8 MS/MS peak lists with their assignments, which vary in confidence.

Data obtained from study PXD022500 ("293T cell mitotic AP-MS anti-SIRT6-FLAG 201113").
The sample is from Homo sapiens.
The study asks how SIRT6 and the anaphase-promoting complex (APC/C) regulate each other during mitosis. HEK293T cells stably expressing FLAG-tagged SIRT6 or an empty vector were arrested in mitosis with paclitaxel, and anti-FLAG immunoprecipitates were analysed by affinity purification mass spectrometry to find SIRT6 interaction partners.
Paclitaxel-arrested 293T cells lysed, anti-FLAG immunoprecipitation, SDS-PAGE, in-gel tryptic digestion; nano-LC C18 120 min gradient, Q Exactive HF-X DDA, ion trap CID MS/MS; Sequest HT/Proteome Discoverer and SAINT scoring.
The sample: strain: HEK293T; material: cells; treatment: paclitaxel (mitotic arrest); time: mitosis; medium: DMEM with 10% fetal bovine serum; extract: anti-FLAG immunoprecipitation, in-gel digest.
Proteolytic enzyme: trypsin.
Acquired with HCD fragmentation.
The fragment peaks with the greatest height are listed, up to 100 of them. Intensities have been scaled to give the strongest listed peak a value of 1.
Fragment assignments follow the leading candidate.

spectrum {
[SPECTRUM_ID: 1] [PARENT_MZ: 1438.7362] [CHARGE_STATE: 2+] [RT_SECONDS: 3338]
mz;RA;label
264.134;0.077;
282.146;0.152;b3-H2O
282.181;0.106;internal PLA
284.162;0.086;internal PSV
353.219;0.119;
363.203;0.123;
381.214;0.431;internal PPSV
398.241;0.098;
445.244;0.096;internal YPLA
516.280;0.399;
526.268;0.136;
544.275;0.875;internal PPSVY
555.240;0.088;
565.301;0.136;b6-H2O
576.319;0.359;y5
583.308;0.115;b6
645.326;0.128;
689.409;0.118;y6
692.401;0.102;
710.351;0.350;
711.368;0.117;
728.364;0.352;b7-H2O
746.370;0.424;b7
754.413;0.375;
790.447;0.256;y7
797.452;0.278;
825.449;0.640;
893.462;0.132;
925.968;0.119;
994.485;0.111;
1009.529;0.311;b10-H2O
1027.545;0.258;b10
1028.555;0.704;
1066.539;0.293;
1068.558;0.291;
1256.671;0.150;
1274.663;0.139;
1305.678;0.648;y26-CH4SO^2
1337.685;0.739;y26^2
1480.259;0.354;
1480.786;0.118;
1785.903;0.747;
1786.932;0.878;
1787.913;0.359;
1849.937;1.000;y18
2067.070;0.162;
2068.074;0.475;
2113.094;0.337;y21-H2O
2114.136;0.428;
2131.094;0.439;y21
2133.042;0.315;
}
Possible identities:
1. TTPPSVYPLAPGSAAQTNSM(+15.99)VTLGC(+57.02)LVK [0.30]
2. TTPPSVYPLAP(+15.99)GSAAQTNSMVTLGC(+57.02)LVK [0.05]
Precursor neutral mass: 2875.458 Da

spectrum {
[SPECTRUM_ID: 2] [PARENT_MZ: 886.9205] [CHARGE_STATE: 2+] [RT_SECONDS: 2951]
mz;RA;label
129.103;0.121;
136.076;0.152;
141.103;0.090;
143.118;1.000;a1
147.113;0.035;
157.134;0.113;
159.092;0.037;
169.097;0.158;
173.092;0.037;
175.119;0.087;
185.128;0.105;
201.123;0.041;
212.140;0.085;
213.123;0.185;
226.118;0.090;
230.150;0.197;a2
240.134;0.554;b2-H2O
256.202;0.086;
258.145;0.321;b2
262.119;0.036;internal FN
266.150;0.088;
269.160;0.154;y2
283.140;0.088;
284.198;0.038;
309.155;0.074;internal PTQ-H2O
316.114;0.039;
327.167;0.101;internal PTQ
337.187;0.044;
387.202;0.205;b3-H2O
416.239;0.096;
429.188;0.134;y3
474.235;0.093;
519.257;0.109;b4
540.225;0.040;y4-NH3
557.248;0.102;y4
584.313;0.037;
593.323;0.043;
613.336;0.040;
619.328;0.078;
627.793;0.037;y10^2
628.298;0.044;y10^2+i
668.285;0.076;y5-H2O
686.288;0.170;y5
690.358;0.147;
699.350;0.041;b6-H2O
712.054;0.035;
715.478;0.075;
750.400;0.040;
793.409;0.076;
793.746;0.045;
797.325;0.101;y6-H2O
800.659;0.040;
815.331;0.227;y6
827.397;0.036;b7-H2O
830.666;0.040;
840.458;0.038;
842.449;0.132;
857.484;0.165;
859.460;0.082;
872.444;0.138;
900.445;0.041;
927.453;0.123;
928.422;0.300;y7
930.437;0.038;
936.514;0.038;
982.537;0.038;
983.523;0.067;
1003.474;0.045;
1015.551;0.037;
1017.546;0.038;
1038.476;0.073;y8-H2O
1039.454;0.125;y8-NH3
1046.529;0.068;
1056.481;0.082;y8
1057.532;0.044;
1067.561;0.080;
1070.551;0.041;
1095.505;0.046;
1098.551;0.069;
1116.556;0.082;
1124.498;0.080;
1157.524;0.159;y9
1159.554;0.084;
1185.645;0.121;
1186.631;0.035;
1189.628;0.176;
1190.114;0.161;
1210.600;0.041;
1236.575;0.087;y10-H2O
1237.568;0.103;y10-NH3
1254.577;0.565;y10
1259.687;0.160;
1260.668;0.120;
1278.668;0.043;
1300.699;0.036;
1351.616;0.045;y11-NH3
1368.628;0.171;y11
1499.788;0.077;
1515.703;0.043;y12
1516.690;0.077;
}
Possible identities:
1. (+57.02)-LSFNPTQLEEQC(+57.02)HI [0.70]
Precursor neutral mass: 1771.826 Da

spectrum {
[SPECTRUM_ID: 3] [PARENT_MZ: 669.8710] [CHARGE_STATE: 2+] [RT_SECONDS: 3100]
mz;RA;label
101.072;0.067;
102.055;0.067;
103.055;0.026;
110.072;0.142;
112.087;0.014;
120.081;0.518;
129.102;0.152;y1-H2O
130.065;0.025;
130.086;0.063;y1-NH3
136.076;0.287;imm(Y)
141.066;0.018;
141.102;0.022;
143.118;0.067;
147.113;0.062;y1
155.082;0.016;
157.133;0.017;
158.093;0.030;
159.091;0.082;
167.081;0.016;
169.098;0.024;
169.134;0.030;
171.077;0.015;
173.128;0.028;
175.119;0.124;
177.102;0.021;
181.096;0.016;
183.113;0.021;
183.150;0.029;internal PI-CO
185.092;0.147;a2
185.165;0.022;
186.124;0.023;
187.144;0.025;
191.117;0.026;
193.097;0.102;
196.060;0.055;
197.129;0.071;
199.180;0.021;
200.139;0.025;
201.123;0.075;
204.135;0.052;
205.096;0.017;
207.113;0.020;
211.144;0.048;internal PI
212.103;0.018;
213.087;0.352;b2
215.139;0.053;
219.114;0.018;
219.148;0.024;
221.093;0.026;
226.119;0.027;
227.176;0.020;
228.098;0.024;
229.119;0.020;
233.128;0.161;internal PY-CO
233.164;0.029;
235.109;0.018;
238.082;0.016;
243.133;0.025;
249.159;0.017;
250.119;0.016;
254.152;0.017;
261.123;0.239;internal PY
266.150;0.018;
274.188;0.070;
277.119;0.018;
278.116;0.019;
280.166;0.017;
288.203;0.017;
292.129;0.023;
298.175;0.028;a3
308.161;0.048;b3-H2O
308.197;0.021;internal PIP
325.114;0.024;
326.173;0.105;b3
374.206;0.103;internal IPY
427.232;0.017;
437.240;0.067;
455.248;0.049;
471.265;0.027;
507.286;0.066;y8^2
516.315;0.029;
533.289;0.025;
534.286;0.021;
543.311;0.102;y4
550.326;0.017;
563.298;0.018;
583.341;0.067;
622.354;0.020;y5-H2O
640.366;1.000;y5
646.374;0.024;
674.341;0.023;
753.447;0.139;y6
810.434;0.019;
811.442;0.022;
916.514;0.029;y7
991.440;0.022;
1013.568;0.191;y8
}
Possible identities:
1. DPIPYLPPLE(+57.02)K [0.70]
Precursor neutral mass: 1337.727 Da

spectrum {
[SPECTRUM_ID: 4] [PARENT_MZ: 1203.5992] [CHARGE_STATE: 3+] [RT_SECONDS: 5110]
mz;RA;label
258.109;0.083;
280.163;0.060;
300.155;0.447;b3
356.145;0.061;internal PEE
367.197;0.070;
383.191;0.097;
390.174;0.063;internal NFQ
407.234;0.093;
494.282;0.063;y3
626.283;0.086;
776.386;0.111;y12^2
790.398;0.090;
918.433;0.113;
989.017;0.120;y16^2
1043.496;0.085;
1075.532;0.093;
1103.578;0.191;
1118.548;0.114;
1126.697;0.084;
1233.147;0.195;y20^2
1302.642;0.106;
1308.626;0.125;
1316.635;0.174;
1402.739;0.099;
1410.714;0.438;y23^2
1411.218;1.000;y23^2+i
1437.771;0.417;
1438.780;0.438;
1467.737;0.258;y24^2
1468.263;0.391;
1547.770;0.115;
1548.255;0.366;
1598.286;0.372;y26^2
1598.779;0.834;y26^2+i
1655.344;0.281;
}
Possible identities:
1. DAIITC(+57.02)NPEEFIVEALQLPNFQQSVQEYRR isolated at M+1 [0.70]
2. DAIITC(+57.02)N(+0.98)PEEFIVEALQLPNFQQSVQEYRR [0.15]
From protein: Zinc phosphodiesterase ELAC protein 2 (ELAC2, Q9BQ52); Precursor neutral mass: 3607.776 Da (M+1 peak)

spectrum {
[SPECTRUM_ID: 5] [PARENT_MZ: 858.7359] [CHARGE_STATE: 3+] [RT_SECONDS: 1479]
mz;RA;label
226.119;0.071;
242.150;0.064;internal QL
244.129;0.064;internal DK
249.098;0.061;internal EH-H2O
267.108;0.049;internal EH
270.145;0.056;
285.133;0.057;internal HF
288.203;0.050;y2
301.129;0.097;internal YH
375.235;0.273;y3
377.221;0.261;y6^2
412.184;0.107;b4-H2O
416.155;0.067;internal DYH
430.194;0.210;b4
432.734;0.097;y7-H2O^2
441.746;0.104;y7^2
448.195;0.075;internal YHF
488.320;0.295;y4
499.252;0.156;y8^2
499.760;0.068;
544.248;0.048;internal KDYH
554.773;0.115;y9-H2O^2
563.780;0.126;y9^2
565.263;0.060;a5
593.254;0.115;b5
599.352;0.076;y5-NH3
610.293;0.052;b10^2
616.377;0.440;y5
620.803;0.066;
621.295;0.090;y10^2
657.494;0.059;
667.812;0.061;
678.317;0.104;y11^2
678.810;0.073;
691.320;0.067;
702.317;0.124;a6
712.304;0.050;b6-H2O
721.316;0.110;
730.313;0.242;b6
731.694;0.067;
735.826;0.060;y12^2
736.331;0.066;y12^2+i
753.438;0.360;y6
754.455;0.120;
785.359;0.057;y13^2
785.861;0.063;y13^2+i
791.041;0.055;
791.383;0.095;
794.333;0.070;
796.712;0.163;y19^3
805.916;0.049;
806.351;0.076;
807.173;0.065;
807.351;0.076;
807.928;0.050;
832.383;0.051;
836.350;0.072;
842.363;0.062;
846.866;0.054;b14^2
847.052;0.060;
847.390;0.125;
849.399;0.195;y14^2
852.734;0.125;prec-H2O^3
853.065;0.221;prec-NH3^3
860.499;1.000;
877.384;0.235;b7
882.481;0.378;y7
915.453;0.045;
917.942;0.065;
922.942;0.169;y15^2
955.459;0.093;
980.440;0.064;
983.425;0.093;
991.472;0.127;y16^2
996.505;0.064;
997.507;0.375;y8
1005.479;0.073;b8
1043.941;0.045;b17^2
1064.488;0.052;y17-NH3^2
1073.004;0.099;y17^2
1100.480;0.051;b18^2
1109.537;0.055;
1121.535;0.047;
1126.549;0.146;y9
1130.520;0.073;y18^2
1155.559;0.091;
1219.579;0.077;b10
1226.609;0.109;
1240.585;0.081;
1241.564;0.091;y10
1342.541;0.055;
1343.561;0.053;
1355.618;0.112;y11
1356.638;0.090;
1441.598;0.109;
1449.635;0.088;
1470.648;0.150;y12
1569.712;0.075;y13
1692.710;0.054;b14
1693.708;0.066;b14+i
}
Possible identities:
1. ADKDYHFKVDNDEN(+0.98)EHQLSLR [0.99]
PTMs: deamidation on N14; From protein: Nucleophosmin (NPM1, P06748); Precursor neutral mass: 2573.186 Da; Residues the ladder does not order: A1-D2, L20-R21

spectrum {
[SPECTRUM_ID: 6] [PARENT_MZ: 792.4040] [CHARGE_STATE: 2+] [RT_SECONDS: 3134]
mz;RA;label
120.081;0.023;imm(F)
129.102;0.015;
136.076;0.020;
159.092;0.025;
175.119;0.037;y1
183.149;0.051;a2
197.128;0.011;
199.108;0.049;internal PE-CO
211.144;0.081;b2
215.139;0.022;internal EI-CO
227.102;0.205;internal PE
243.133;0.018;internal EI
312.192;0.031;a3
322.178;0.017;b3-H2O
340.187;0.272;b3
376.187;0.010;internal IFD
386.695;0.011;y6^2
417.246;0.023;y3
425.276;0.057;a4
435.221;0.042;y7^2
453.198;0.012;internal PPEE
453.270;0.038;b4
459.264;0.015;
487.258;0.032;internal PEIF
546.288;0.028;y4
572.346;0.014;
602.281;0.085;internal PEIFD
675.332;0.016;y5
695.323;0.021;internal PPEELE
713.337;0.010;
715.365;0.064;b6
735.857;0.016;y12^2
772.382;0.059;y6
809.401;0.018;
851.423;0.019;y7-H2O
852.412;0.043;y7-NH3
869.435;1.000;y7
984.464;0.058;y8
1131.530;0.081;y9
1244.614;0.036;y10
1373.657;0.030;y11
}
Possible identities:
1. LPEIFDPPEELER [0.99]
PTMs: none; From protein: NAD-dependent protein deacylase sirtuin-6 (SIRT6, Q8N6T7); Precursor neutral mass: 1582.793 Da; Residues the ladder does not order: L11-E12

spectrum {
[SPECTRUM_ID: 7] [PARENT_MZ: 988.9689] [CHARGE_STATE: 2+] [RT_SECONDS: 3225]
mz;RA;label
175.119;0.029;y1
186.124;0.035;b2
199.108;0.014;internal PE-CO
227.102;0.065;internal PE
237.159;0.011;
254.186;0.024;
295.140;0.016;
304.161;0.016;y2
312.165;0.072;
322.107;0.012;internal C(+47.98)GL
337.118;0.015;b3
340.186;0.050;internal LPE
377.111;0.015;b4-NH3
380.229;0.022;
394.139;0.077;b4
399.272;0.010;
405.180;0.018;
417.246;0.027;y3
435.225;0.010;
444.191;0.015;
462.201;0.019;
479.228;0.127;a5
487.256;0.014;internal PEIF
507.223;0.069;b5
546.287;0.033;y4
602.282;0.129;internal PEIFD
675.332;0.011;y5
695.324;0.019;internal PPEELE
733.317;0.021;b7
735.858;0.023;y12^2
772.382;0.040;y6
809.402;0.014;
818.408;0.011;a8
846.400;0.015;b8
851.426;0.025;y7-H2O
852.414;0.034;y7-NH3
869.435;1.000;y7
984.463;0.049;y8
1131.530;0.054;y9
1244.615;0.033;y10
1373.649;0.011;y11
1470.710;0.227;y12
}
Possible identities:
1. GKC(+47.98)GLPEIFDPPEELER [0.90]
PTMs: trioxidation on C3; From protein: NAD-dependent protein deacylase sirtuin-6 (SIRT6, Q8N6T7); Precursor neutral mass: 1975.923 Da; Residues the ladder does not order: G1-K2

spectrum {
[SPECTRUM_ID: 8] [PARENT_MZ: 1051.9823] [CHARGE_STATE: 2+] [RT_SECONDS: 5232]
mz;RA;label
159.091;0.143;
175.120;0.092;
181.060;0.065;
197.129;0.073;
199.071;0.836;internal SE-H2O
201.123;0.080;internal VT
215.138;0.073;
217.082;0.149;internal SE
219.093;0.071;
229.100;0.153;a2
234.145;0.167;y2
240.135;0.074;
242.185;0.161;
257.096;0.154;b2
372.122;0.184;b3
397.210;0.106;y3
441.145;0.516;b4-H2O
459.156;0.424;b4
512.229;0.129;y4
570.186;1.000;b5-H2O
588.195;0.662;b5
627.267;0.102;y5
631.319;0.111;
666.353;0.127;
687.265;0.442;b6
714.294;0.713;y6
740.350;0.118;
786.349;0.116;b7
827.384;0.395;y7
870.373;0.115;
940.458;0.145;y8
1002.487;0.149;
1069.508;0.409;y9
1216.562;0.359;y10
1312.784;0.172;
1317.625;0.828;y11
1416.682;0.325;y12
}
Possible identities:
1. C(+39.99)LDSEVVTFEILSDDYSK [0.75]
Precursor neutral mass: 2101.950 Da